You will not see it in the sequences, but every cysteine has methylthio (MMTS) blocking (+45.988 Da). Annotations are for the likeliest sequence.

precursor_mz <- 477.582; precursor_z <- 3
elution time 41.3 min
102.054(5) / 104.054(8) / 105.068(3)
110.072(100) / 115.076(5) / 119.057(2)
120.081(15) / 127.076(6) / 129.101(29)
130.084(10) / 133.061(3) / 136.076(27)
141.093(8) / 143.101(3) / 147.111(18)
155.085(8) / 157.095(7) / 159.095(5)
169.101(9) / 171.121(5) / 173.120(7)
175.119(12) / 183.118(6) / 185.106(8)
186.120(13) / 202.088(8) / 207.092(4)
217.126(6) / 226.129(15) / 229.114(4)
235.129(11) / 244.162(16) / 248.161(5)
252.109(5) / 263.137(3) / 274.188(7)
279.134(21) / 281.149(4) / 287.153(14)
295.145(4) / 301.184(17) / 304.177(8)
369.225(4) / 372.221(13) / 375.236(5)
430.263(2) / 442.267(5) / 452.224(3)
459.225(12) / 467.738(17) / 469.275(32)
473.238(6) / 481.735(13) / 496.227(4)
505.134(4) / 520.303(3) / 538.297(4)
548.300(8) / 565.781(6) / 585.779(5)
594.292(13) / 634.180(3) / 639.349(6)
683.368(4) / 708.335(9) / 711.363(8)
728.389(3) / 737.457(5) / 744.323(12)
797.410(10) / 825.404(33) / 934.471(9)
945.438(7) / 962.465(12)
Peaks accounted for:
110.072: H immonium
120.081: F immonium
129.101: y1-H2O
130.084: y1-NH3
136.076: Y immonium
147.111: y1
244.162: y2
252.109: internal NH
287.153: b2-NH3
301.184: y3
304.177: b2
372.221: y4
469.275: y5
481.735: b7²⁺
520.303: a4
548.300: b4
565.781: b9²⁺
585.779: b10-NH3²⁺
594.292: b10²⁺
683.368: a5
711.363: b5
797.410: a6
825.404: b6
934.471: a7
945.438: b7-NH3
962.465: b7
Peptide: FRPFYNHPAGPK - 0.99
Modifications: none
Matched intensity: 58%
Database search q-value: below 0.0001
From protein: Mitochondrial pyruvate carrier (MPC2, F1NU06)
Taxon: Gallus gallus
Order taken from the database: F1-R2, P3-F4

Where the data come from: Derived from Gallus gallus. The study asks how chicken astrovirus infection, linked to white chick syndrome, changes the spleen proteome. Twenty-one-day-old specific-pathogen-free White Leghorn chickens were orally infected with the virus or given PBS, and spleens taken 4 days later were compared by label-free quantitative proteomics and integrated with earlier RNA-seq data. The sample: strain: specific-pathogen-free White Leghorn; material: spleen; time: 4 days post-infection. Digested with trypsin. MS/MS acquired on Q Exactive.